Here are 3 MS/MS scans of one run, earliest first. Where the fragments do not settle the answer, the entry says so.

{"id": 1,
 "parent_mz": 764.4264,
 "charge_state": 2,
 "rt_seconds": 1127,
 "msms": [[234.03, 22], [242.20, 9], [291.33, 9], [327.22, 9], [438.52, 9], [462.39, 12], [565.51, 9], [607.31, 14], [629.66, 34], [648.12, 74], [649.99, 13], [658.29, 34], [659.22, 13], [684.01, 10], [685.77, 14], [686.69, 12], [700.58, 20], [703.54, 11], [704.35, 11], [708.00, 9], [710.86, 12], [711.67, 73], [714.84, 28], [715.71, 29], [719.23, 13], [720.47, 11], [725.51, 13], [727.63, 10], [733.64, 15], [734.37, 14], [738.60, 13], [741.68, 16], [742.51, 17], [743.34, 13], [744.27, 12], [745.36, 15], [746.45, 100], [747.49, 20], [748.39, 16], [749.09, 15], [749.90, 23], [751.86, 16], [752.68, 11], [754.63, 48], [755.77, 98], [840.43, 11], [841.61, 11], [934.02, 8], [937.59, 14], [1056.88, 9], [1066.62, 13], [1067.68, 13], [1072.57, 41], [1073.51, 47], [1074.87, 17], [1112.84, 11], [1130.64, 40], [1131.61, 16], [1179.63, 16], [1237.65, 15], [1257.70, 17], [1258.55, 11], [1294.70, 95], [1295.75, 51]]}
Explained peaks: 234.03 is y2 +SK | 719.23 is y6 | 1130.64 is y9 +PK(+58.01)Q | 629.66 is y10^2 +K | 658.29 is y11^2 +G | 714.84 is y12^2 +L | 1067.68 is b9 | 1294.70 is b11 +LN | 648.12 is b11^2 | 242.20 is a3 | 755.77 is precursor-H2O^2 | 1131.61 is y9 13C | 1295.75 is b11 13C
Peptide candidates:
* VLGKPK(+58.01)QEELNSK (25%)
* VLGK(+58.01)PKQEELNSK (10%)
Localization is not certain.

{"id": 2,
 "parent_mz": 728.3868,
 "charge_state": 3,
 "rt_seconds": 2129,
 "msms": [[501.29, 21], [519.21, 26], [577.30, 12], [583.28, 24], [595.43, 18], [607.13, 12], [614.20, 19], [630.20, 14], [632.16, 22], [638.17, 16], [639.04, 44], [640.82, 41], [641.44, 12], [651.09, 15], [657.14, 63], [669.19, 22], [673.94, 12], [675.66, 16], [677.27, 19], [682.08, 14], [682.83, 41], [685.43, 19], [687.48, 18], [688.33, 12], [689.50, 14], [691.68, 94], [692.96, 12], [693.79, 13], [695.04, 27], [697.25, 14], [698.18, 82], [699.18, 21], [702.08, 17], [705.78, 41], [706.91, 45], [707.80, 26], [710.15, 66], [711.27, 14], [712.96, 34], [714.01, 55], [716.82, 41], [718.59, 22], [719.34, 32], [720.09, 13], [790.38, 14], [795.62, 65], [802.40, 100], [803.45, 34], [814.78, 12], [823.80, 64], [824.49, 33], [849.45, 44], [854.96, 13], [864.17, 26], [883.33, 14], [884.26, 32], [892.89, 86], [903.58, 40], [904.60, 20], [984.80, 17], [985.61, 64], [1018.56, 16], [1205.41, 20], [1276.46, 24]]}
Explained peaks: 705.78 is y6 | 802.40 is y7 +P | 903.58 is y8 +T | 1018.56 is y9 +D | 795.62 is y14^2 | 864.17 is y15^2 +H | 695.04 is y18^3 +LGK(+57.02) | 640.82 is b11^2 | 687.48 is y6-H2O | 691.68 is b12^2 or b6 | 803.45 is y7 13C | 904.60 is y8 13C
Peptide candidates:
* TLGK(+57.02)HPVSC(+57.02)KDTPGFIVNR (30%)
* TLGKH(+57.02)PVSC(+57.02)KDTPGFIVNR (25%)
* TLGKHPVSC(+57.02)K(+57.02)DTPGFIVNR (10%)
* (+57.02)-TLGKHPVSC(+57.02)KDTPGFIVNR (5%)
Localization is not certain.

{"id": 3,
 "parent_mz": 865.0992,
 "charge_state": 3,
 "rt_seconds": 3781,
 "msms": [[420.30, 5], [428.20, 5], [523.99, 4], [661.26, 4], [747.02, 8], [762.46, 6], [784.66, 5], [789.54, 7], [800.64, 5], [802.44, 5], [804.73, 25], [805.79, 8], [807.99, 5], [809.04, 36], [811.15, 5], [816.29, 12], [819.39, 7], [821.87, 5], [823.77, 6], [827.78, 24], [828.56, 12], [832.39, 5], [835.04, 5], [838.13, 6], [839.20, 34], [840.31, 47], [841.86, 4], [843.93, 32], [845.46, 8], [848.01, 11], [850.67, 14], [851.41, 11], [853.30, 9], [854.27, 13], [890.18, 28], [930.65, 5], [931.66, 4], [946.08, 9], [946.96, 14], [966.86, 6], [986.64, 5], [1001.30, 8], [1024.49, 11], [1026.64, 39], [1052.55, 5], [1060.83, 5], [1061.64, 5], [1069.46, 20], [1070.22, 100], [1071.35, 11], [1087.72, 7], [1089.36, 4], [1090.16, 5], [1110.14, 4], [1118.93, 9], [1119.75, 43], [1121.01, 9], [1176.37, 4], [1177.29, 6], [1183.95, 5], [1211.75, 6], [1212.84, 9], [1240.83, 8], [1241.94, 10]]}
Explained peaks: no assignments
Peptide candidates: none found

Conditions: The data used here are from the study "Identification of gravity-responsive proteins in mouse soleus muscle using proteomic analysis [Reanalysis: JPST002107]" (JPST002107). The sample originates from Mus musculus. Proteomic study of mouse soleus muscle under altered gravity (spaceflight, hypergravity and hindlimb unloading) to find gravity-responsive proteins linked to muscle and bone loss. Muscles from male C57BL/6J mice were analysed against matched controls, and soluble and insoluble protein fractions appear to have been measured separately. Proteins were proteolysed with trypsin. Fragment spectra were generated by CID and measured on LTQ Orbitrap Elite. Fragments were measured at unit resolution, so match them within 0.5 m/z.